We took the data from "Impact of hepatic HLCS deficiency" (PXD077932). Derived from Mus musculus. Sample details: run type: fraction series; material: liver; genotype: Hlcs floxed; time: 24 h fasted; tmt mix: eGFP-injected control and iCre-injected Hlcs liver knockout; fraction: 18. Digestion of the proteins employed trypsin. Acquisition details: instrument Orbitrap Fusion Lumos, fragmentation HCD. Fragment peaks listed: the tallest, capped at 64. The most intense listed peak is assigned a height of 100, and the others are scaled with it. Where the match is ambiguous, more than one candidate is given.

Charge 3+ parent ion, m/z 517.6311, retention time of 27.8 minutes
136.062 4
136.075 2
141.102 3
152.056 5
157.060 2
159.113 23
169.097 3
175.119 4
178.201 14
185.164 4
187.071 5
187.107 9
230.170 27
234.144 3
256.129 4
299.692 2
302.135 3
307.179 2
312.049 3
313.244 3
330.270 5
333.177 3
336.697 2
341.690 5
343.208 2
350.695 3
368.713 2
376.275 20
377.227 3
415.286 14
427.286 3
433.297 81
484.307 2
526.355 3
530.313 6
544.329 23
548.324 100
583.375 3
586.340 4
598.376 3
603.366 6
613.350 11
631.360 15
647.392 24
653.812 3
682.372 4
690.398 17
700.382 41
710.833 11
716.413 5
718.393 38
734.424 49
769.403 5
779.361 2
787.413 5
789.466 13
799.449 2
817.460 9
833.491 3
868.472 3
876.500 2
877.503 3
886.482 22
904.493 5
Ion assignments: 376.275 y1 +K(+229.16), 433.297 y2 +G, 548.324 y3 +D, 647.392 y4 +V, 734.424 y5 +S, 833.491 y6 +V, 415.286 b2 +K(+229.16)G, 544.329 b3 +E, 631.360 b4 +S, 718.393 b5 +S, 817.460 b6 +V, 904.493 b7 +S, 530.313 y3-H2O, 716.413 y5-H2O, 613.350 b4-H2O, 307.179 b4-H2O^2+, 700.382 b5-H2O, 350.695 b5-H2O^2+, 799.449 b6-H2O, 886.482 b7-H2O, 330.270 a1, 603.366 a4, 690.398 a5, 789.466 a6, 876.500 a7, 159.113 int(SV-CO), 169.097 int(SV-H2O), 187.071 int(GE), 187.107 int(SV), 302.135 int(SVD), 230.170 tag ion
Match: K(+229.16)GESSVSVDGK(+229.16)
Assignment confidence: confident
PTMs: a TMT 6/10/11-plex tag on K1 and a TMT 6/10/11-plex tag on K11
Precursor error: -0.2 ppm
Share of listed intensity explained: 82%
Bonds covered: 9 of 10
Protein: AP-3 complex subunit delta-1 (Ap3d1, O54774)
Measured neutral mass: 1549.871 Da
Order not fixed by the main ion series: K1-G2